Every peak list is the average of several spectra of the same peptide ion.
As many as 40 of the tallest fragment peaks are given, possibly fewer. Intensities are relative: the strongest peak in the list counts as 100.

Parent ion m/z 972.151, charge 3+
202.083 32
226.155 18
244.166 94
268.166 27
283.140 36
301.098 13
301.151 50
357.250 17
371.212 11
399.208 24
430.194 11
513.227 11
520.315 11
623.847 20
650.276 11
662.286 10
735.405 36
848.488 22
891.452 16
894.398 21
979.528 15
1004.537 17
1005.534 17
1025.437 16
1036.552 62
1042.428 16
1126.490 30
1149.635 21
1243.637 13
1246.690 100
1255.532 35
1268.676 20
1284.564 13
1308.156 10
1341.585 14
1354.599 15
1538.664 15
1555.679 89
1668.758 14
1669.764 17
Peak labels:
b2: 202.08
y2-H2O: 226.16
y2: 244.17
int(PLG): 268.17
b3-H2O: 283.14
b3: 301.15
y3: 357.25
int(PLGM): 399.21
b4: 430.19
b5-H2O: 513.23
y4: 520.32
y11++: 623.85
b6: 662.29
y6: 735.41
y7: 848.49
y8: 979.53
y9: 1036.55
y10: 1149.64
y11: 1246.69
b11: 1284.56
b12: 1341.59
b14-NH3: 1538.66
b14: 1555.68
b15: 1668.76
b15 isotope: 1669.76
Top hit: NSVETMMLNLEGVDIPLGMISQYLPK plus a sodium ion in place of a proton (+21.982 Da), site not determined
Assignment confidence: firm

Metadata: The sample was sourced from Escherichia coli. Spectra were acquired by HCD fragmentation.